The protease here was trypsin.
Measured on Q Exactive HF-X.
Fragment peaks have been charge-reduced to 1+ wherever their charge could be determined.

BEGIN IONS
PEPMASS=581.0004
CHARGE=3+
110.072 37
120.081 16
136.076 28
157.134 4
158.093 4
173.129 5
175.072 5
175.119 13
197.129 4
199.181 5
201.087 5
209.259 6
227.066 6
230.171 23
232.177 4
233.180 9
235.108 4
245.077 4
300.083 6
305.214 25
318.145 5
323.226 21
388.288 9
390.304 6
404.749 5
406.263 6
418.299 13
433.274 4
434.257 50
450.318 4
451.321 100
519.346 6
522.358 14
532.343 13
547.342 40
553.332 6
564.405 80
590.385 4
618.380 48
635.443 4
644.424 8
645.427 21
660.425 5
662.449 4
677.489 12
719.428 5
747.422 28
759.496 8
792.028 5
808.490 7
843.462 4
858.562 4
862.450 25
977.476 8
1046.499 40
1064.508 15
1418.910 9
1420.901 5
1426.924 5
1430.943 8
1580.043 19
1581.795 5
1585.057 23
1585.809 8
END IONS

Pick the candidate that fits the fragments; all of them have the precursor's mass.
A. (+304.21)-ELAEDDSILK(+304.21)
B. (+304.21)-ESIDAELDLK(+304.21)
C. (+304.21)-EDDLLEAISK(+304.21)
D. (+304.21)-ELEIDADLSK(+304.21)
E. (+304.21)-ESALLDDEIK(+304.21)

The peptide is (+304.21)-ELAEDDSILK(+304.21) (A). b and y ion matches: 10 for A, 3 for B, 2 for C, 3 for D and 4 for E.

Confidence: 0.99
What each peak is:
int AE	201.087
int ED-H2O	227.066
int ED	245.077
intact tag	305.214
a1	406.263
b1	434.257
y1	451.321
a2	519.346
b2	547.342
y2	564.405
a3	590.385
b3	618.380
y3	677.489
a4	719.428
b4	747.422
b5	862.450
b6	977.476
b7-H2O	1046.499
b7	1064.508